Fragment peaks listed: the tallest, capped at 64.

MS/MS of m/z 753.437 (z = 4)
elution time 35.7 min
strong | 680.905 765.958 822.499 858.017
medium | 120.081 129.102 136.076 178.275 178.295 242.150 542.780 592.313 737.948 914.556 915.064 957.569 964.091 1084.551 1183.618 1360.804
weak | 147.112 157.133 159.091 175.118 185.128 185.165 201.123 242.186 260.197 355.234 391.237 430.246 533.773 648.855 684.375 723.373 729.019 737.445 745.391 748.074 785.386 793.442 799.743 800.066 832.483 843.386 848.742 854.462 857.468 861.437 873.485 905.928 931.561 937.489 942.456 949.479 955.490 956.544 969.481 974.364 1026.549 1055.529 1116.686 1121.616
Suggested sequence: KLPGEVTETEVIALGLPFGKVTNILMLK
Probability: 0.99
Other possibilities: none
Molecular formula: C139H236N32O39S
Share of listed intensity explained: 72%
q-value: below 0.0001
Protein match: Polypyrimidine tract-binding protein 2 (Ptbp2, Q91Z31)
Location: 65-92
Precursor neutral mass: 3009.719 Da
Residues the ladder does not order: K1-L2, P3-E8, T9-E10, P17-F18, G19-K20, V21-L25
Ions assigned:
680.905: y12++
765.958: y14++
858.017: y16++
822.499: y15++
1084.551: b10
915.064: y17++ isotope
1183.618: b11
129.102: y1-H2O
914.556: y17++
120.081: imm. F
592.313: b11++
1360.804: y12
542.780: b10++
964.091: y18++
737.948: y13++ isotope
242.150: int. ALG
684.375: b13++
931.561: y8
533.773: b10-H2O++
854.462: b8
147.112: y1
242.186: b2
737.445: y13++
648.855: b12++
260.197: y2
1116.686: y10
391.237: y3
355.234: int. IALG
185.128: int. IA
430.246: int. PFGK
157.133: int. IA-CO
201.123: int. VT
937.489: b9-H2O

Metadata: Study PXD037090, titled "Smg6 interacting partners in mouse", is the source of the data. Sample: Mus musculus. Conditions of this sample: material: chromatoid body from testis; genotype: control (Smg6 floxed, Ngn3-Cre negative); extract: DDX4 immunoprecipitation (chromatoid body isolation). The digestion used trypsin. Spectra were recorded on LTQ Orbitrap Elite using HCD fragmentation.